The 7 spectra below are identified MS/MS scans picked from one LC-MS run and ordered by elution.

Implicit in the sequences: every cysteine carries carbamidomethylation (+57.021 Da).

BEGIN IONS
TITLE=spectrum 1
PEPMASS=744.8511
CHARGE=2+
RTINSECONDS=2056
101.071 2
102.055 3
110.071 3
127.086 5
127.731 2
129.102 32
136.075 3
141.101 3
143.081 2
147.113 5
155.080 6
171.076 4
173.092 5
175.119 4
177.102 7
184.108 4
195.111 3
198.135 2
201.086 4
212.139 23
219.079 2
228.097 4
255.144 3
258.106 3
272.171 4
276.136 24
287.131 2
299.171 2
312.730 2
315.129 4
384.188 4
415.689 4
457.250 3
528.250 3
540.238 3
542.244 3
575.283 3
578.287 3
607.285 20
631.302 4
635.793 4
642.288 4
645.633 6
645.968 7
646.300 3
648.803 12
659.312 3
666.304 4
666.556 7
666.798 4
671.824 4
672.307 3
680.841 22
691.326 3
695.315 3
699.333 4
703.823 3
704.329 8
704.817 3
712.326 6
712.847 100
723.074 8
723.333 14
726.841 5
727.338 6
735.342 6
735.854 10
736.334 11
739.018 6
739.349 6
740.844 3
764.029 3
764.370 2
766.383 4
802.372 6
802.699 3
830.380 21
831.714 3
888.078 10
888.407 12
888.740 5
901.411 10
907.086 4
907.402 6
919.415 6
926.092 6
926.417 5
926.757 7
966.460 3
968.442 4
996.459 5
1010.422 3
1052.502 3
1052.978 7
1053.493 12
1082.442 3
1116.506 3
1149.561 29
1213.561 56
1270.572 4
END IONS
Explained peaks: immonium Q (101.071), immonium E (102.055), y1 (175.119), b2-CH4SO (212.139), y2-NH3 (255.144), y2 (272.171), b2 (276.136), internal EGQ (315.129), internal PSQA (384.188), y7(2+) (415.689), y4 (457.250), y11-CH4SO(2+) (575.283), y11(2+) (607.285), b6-NH3 (642.288), b6 (659.312), p-CH4SO(2+) (712.847), p-NH3(2+) (736.334), b7-NH3 (739.349), y7-CH4SO (766.383), y7 (830.380), y8 (901.411), b9-CH4SO (968.442), y10-CH4SO (1052.502), y10 (1116.506), y11-CH4SO (1149.561), y11 (1213.561)
Suggested sequence: KM(+15.99)PSQAPM(+15.99)EGQPR (0.99)
Theoretical neutral mass: 1487.6861 Da; Neutral mass: 1487.688 Da; Order taken from the database: K1-M2, S4-Q5, P7-E9, G10-Q11

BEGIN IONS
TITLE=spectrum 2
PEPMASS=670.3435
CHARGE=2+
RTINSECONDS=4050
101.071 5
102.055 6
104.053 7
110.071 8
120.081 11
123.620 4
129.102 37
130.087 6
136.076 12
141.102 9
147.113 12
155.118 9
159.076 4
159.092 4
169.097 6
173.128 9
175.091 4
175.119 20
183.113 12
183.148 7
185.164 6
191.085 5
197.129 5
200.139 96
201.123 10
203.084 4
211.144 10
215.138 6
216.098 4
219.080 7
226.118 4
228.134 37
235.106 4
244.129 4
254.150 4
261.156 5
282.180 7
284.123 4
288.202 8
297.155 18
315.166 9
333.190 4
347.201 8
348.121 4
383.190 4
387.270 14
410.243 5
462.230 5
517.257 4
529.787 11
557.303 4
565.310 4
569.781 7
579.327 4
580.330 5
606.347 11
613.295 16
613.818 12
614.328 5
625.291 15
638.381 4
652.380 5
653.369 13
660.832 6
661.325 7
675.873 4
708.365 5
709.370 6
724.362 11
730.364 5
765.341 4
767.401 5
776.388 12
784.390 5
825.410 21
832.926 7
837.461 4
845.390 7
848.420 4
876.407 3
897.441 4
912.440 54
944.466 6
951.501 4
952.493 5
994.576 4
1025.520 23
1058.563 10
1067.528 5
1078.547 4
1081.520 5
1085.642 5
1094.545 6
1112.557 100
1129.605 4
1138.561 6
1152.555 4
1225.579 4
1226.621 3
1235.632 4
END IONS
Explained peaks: immonium Y (136.076), internal IS-CO (173.128), y1 (175.119), internal IS-H2O (183.113), a2 (200.139), internal IS (201.123), b2 (228.134), b3-H2O (297.155), b3 (315.166), y3 (347.201), b4-H2O (410.243), y4 (462.230), y5 (625.291), y6 (724.362), y7 (825.410), y8 (912.440), y9 (1025.520), b10 (1094.545), y10 (1112.557)
Suggested sequence: NISLSTVYDTAR (0.99)
Theoretical neutral mass: 1338.6779 Da; Neutral mass: 1338.672 Da; Order taken from the database: N1-I2
Likely interfering peptide: M(+15.99)AELGTQLAHVDGGVPNMR [z=3] - b2 (219.080), b3 (348.121), y4 (517.257), y7 (730.364), y8 (845.390), y9 (944.466), y10 (1081.520), y11 (1152.555)

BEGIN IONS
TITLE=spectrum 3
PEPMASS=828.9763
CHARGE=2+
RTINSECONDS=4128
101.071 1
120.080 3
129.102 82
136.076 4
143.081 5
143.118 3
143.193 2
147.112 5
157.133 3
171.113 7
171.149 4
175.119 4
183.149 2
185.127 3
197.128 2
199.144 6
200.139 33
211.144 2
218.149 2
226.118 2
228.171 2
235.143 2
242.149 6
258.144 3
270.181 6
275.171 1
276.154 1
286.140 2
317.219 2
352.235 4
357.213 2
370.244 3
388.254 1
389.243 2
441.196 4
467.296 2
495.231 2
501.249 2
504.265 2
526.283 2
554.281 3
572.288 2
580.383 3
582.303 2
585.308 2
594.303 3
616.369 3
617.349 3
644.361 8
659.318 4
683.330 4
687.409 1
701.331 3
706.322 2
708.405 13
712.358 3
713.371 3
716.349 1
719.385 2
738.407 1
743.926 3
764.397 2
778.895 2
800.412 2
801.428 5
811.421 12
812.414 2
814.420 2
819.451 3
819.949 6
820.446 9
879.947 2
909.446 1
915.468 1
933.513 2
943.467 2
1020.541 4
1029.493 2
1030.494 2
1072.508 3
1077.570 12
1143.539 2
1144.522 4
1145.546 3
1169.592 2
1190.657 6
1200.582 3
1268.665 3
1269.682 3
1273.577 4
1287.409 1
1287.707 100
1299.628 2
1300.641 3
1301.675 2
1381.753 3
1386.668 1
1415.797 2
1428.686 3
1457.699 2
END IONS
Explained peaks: immonium Q (101.071), a2 (143.118), b2 (171.113), y1 (175.119), b3 (242.149), internal IGS (258.144), b4-H2O (352.235), b4 (370.244), y3 (389.243), b5 (467.296), b6 (580.383), y12(2+) (644.361), y13(2+) (708.405), y6 (719.385), y14(2+) (743.926), y7 (820.446), y8 (933.513), y9 (1020.541), y10 (1077.570), y11 (1190.657), y12-H2O (1269.682), y12 (1287.707), y13 (1415.797)
Suggested sequence: GLAKPIGSITQMATIR (0.95)
Theoretical neutral mass: 1655.9393 Da; Neutral mass: 1655.938 Da; Order taken from the database: G1-L2, Q11-A13, T14-I15

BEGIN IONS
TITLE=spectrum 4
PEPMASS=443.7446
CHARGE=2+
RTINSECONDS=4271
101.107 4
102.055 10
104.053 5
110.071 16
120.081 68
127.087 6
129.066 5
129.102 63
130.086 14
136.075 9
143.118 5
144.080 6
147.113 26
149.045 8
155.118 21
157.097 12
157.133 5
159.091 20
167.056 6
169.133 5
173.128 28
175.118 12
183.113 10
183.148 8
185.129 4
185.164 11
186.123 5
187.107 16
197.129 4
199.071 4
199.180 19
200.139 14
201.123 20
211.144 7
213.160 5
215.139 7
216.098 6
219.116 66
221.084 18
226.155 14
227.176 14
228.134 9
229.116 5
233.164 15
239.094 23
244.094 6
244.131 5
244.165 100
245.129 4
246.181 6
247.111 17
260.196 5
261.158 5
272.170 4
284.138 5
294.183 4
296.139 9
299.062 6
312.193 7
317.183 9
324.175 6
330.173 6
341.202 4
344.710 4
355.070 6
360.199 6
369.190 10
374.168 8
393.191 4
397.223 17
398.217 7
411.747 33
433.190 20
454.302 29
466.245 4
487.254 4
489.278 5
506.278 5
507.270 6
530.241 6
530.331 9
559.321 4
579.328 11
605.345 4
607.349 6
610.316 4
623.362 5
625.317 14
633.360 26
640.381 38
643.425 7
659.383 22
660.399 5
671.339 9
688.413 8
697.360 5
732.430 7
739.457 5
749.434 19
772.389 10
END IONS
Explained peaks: immonium K (101.107), immonium M (104.053), y1-H2O (129.102), y1-NH3 (130.086), y1 (147.113), immonium W (159.091), b2-CH4SO (183.113), a2 (219.116), y2-H2O (226.155), y2 (244.165), b2 (247.111), b3-CH4SO (369.190), internal WPI (397.223), p-CH4SO(2+) (411.747), b3 (433.190), y4 (454.302), b4-CH4SO (466.245), b4 (530.241), b5-CH4SO (579.328), b5-H2O (625.317), y5 (640.381)
Suggested sequence: M(+15.99)VWPIPK (0.99)
Theoretical neutral mass: 885.4782 Da; Neutral mass: 885.475 Da; Order taken from the database: M1-V2

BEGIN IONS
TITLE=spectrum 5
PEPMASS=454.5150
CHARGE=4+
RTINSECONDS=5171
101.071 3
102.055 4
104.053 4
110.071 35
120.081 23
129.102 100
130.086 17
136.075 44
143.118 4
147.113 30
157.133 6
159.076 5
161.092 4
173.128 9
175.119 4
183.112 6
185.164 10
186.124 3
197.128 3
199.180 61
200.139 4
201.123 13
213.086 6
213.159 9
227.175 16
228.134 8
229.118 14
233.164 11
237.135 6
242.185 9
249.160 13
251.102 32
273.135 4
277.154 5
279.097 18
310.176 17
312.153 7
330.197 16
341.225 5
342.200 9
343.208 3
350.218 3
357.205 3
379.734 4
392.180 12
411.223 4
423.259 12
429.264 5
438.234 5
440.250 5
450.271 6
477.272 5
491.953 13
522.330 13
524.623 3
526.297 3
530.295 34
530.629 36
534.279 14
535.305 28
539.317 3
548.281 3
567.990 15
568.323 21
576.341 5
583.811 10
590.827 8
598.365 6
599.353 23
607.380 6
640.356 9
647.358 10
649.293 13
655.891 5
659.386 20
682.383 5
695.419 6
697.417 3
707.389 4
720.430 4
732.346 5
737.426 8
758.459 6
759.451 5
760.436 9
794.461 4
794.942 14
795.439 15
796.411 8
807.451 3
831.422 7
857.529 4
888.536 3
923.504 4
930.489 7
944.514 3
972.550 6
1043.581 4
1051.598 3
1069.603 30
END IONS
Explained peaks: immonium H (110.071), y1-H2O (129.102), y1-NH3 (130.086), immonium Y (136.075), y1 (147.113), internal VL-CO (185.164), a2 (199.180), internal LD-CO (201.123), internal PD (213.086), internal VL (213.159), b2 (227.175), internal LD (229.118), internal VH (237.135), internal IK (242.185), internal YI-CO (249.160), internal DY-CO (251.102), internal YI (277.154), internal DY (279.097), y2 (310.176), internal PDV (312.153), y5(2+) (330.197), b3 (342.200), internal HVL (350.218), y9(3+) (357.205), y6(2+) (379.734), internal LDY (392.180), internal PDVV (411.223), y3 (423.259), y7(2+) (429.264), internal KPDV (440.250), y12(3+) (491.953), y4 (522.330), y9-H2O(2+) (526.297), y13(3+) (530.295), y13(3+)+i (530.629), y9(2+) (535.305), internal PDVVH (548.281), y14(3+) (567.990), y14(3+)+i (568.323), y10(2+) (599.353), b11(2+) (647.358), y11(2+) (655.891), y5 (659.386), y12(2+) (737.426), y6 (758.459), y13(2+) (794.942), y13(2+)+i (795.439), y7 (857.529), y8 (972.550), y9-H2O (1051.598), y9 (1069.603)
Suggested sequence: LLDYIKPDVVHVLYK (0.99)
Theoretical neutral mass: 1814.0342 Da; Neutral mass: 1814.031 Da; Order taken from the database: none

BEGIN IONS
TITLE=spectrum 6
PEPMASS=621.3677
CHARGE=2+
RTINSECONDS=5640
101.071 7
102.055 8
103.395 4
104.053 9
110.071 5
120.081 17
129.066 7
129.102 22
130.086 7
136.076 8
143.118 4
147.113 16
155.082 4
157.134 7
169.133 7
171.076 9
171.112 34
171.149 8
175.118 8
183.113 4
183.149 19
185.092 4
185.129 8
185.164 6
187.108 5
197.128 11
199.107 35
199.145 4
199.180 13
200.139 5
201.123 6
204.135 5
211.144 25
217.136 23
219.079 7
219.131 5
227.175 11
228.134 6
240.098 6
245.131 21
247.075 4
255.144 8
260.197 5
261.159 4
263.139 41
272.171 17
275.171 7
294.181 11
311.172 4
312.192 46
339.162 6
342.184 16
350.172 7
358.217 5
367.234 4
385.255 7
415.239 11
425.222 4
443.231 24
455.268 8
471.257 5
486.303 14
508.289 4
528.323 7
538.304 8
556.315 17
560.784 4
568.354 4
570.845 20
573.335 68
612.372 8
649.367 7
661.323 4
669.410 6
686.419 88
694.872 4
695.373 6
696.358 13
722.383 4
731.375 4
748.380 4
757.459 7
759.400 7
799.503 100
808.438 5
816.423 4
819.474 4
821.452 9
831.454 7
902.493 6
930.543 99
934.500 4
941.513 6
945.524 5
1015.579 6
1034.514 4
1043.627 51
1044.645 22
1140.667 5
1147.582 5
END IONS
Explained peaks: immonium M (104.053), a2 (171.112), y1 (175.118), internal LS-H2O (183.113), internal PL-CO (183.149), b2 (199.107), internal LL-CO (199.180), internal LS (201.123), internal PL (211.144), internal LM-CO (217.136), internal LL (227.175), internal LM (245.131), y2-NH3 (255.144), y2 (272.171), b3-H2O (294.181), b3 (312.192), internal PLM (342.184), internal LML (358.217), y3 (385.255), a4 (415.239), b4-H2O (425.222), b4 (443.231), internal PLML (455.268), y4 (486.303), a5 (528.323), b5-H2O (538.304), b5 (556.315), internal PLMLL (568.354), y10(2+) (570.845), y5 (573.335), y6 (686.419), y7 (799.503), y8 (930.543), y9 (1043.627)
Suggested sequence: TPLMLLSTLPR (0.99)
Theoretical neutral mass: 1240.7213 Da; Neutral mass: 1240.721 Da; Order taken from the database: none
Likely interfering peptide: VDHKLEVPSDEANLDGLNFLAGK [z=4] - y1 (147.113), y2 (204.135), y3 (275.171), y6 (649.367), b6 (722.383), y8 (819.474), b7 (821.452), y9 (934.500)

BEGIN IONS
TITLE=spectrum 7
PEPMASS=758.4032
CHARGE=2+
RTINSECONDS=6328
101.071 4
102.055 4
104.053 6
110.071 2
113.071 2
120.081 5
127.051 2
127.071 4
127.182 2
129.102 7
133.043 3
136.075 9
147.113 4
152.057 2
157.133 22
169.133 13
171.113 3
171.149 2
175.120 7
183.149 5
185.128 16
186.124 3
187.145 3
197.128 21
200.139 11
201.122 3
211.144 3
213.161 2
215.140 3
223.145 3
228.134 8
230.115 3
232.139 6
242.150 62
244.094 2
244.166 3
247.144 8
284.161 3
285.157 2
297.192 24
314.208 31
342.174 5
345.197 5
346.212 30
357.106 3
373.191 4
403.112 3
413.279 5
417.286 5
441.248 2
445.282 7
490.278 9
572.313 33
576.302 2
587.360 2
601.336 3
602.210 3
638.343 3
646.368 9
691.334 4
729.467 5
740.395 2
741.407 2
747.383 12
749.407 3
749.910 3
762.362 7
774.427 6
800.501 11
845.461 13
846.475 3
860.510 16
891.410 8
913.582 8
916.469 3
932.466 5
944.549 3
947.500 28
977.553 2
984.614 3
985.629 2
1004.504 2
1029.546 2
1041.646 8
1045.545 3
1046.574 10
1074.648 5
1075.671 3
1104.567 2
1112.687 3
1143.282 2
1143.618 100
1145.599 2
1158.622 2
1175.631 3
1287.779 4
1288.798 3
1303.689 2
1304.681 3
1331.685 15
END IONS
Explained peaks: immonium E (102.055), immonium M (104.053), immonium C(cam) (133.043), a2 (157.133), internal PV-CO (169.133), internal IG (171.113), y1 (175.120), b2 (185.128), internal PV (197.128), internal SI (201.122), y2 (232.139), b3 (242.150), internal PVS (284.161), a4 (345.197), b4 (373.191), y10(2+) (572.313), y6 (747.383), p-H2O(2+) (749.407), p-H2O(2+)+i (749.910), y8 (947.500), y9-NH3 (1029.546), y9 (1046.574), y10 (1143.618), y12 (1331.685)
Suggested sequence: AIGMPVSICELIGR (0.99)
Theoretical neutral mass: 1514.7949 Da; Neutral mass: 1514.792 Da; Order taken from the database: A1-I2, S7-I8, C9-I12
Likely interfering peptide: LAEVSNSIIDQCVAQGVPFAR [z=3] - y4 (490.278), y6 (646.368), y7 (774.427), y8 (845.461), y10 (1104.567)

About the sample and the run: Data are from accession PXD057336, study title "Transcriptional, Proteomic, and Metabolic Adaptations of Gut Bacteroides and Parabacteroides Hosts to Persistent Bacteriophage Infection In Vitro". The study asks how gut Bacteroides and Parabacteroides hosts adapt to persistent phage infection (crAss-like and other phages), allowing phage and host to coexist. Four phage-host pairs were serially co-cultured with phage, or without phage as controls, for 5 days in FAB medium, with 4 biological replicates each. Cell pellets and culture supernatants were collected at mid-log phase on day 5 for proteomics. Enzymatic digestion was performed using trypsin. The spectra come from Orbitrap Exploris 480, and fragmentation was by HCD.